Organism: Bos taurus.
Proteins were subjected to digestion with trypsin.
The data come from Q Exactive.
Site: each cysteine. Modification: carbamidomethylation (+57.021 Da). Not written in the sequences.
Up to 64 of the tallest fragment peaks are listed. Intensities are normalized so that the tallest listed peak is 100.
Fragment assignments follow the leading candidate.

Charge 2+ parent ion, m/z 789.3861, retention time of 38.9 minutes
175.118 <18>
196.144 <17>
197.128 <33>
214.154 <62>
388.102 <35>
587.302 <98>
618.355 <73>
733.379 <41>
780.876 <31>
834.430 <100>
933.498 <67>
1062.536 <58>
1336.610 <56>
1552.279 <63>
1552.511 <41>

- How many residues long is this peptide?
  The peptide is 14 residues long.

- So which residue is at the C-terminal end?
  Arginine, written R.

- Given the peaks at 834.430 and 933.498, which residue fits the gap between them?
  Observed 99.068, residue mass 99.068, matched to valine (V).

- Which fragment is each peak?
  y1 +R 175.118, y6 618.355, y7 +D 733.379, y8 +T 834.430, y9 +V 933.498, y10 +E 1062.536, y12 +NC 1336.610, a2 214.154

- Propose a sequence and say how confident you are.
  QINCEVTDSSGIVR, probability 90%

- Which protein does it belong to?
  Integrin subunit alpha 4 (ITGA4, F1MEF6), residues 695 to 708.